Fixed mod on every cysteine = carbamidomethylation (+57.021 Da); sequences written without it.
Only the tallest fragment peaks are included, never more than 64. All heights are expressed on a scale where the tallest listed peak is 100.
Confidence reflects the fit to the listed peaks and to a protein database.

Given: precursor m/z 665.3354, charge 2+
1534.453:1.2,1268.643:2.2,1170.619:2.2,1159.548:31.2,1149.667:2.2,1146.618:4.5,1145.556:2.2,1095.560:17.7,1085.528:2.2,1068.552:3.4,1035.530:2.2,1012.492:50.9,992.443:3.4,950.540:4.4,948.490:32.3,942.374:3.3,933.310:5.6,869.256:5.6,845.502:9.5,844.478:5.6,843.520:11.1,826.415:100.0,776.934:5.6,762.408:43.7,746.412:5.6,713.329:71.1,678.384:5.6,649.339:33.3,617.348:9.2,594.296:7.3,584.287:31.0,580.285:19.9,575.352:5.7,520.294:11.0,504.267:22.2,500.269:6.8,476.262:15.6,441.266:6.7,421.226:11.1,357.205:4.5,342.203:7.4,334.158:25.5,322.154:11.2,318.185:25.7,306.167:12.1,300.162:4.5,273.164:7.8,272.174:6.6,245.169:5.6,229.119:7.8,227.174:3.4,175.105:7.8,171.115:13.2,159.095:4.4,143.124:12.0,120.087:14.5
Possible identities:
  AVFWIEYVM[Oxidation]R: 0.99
Calculated monoisotopic mass: 1328.6587 Da; Precursor mass error: -1.9 ppm; Bonds covered: 7 of 9; Order taken from the database: A1-V2, M9-R10
Marked peaks: 159.095 [imm W], 171.115 [b2], 318.185 [b3], 322.154 [y2], 334.158 [FW internal], 421.226 [y3], 504.267 [b4], 580.285 [y8 2+], 584.287 [y4], 617.348 [b5], 713.329 [y5], 826.415 [y6], 948.490 [y7-CH4SO], 1012.492 [y7], 1095.560 [y8-CH4SO], 1159.548 [y8]

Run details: Digestion protease: trypsin.